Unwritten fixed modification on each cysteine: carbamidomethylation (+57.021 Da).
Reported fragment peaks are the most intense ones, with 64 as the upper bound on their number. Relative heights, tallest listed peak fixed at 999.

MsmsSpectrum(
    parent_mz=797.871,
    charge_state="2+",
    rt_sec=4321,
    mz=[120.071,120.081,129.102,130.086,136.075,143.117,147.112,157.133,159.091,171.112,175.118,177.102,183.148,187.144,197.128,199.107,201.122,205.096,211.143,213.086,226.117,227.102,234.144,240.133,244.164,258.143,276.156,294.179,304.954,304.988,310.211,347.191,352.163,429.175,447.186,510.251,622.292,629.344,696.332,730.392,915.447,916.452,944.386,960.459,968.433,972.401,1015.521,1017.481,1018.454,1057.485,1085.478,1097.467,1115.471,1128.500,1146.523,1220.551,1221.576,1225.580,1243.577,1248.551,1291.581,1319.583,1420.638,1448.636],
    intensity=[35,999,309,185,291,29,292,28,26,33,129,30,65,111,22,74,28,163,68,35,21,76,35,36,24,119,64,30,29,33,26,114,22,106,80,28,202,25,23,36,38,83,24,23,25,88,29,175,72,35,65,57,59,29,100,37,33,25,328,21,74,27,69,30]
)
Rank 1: FGFPEGSVELYAEK and a sodium ion in place of a proton (+21.982 Da), position not fixed by the fragments
How sure: 90%
Measured neutral mass: 1593.727 Da
What each peak is:
| m/z | ion |
|---|---|
| 120.081 | imm(F) |
| 129.102 | y(1)-H2O |
| 130.086 | y(1)-NH3 |
| 136.075 | imm(Y) |
| 147.112 | y(1) |
| 177.102 | a(2) |
| 199.107 | int. PE-CO |
| 205.096 | b(2) |
| 227.102 | int. PE |
| 258.143 | y(2)-H2O |
| 276.156 | y(2) |
| 347.191 | y(3) |
| 352.163 | b(3) |
| 510.251 | y(4) |
| 622.292 | y(11)^2 |
| 960.459 | y(8) |
| 972.401 | b(9) |
| 1017.481 | y(9) |
| 1057.485 | a(10) |
| 1085.478 | b(10) |
| 1146.523 | y(10) |
| 1220.551 | a(11) |
| 1243.577 | y(11) |
| 1248.551 | b(11) |
| 1319.583 | b(12) |
| 1420.638 | a(13) |
| 1448.636 | b(13) |

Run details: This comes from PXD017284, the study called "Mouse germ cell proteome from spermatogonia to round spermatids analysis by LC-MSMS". Sample from Mus musculus. Sample conditions: material: male germ cells; fraction: fraction 2. The peptides result from digestion with trypsin. Note that the data were acquired on Q Exactive HF with HCD fragmentation.